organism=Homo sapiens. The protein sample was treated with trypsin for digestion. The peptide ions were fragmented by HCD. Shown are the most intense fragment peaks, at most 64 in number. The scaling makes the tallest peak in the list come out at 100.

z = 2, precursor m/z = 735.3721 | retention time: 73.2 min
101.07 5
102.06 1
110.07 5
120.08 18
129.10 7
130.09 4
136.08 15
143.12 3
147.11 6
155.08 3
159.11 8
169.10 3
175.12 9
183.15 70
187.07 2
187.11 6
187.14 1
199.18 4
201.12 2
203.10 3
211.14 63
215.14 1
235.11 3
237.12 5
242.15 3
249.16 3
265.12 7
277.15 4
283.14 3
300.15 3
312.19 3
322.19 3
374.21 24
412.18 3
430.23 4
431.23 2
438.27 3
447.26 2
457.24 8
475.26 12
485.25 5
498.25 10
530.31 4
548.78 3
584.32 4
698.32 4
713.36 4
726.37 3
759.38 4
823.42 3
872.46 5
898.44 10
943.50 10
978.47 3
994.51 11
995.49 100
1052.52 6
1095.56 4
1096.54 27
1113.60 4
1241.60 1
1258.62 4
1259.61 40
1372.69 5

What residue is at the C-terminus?
Arginine [R].

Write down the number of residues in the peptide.
12 residues in total.

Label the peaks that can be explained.
imm. Q at 101.07; imm. F at 120.08; imm. Y at 136.08; int. PG at 155.08; y1 at 175.12; a2 at 183.15; b2 at 211.14; int. YT-CO at 237.12; int. LY-CO at 249.16; int. YT at 265.12; int. LY at 277.15; int. PGQ at 283.14; y2 at 322.19; b3 at 374.21; int. PGQQ(+0.98) at 412.18; a4 at 447.26; b4-H2O at 457.24; b4 at 475.26; y3 at 485.25; y8 2+ at 498.25; y9 2+ at 548.78; y4 at 584.32; y5 at 713.36; precursor-H2O 2+ at 726.37; y7 at 898.44; y8-NH3 at 978.47; y8 at 995.49; y9 at 1096.54; y10-H2O at 1241.60; y10 at 1259.61; y11 at 1372.69

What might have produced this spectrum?
PLYTPGQQ(+0.98)VYFR - very likely

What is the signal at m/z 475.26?
At m/z 475.26 the ion is b4, which denotes the first 4 residues (PLYT), charge 1+.

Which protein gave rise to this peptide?
Alpha-2-macroglobulin-like protein 1 (A2ML1, A8K2U0), residues 129 to 140.

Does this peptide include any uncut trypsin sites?
No missed sites.

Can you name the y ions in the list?
y1, y2, y3, y4, y5, y7, y8, y9, y10 and y11.